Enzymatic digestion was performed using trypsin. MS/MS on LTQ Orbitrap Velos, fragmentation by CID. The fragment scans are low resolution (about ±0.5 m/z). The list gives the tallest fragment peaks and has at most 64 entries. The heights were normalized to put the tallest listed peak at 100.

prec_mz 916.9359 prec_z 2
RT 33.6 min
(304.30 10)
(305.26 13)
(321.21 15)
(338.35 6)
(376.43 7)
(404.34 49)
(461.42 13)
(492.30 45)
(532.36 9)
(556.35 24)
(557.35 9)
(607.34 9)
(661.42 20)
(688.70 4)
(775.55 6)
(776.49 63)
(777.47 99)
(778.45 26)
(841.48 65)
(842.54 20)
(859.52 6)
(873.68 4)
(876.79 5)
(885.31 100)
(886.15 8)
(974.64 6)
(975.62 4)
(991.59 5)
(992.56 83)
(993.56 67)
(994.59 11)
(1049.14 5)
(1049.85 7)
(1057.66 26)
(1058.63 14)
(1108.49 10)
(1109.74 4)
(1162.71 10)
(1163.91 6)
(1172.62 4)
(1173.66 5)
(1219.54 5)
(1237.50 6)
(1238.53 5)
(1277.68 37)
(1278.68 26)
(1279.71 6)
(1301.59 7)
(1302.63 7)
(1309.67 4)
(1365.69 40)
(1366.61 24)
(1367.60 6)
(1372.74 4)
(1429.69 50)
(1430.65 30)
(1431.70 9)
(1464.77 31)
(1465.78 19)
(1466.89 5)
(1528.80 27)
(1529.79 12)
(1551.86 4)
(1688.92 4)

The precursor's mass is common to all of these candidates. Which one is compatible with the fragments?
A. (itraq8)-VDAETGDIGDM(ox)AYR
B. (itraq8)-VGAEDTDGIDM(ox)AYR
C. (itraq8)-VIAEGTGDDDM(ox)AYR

B
Totals of matched b and y ions: 9 for A, 17 for B and 6 for C.

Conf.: 99%
Peak annotations: y2-NH3 = 321.21; y2 = 338.35; a1 = 376.43; b1 = 404.34; b2 = 461.42; b3 = 532.36; y4 = 556.35; y4 iso1 = 557.35; b4 = 661.42; b5 = 776.49; y7 = 841.48; y7 iso1 = 842.54; b6-H2O = 859.52; b7-H2O = 974.64; b7-H2O iso1 = 975.62; b7 = 992.56; b7 iso1 = 993.56; y9 = 1057.66; y9 iso1 = 1058.63; b9 = 1162.71; b9 iso1 = 1163.91; y10 = 1172.62; b10 = 1277.68; b10 iso1 = 1278.68; y11 = 1301.59; y11 iso1 = 1302.63; y12 = 1372.74; y13 = 1429.69; y13 iso1 = 1430.65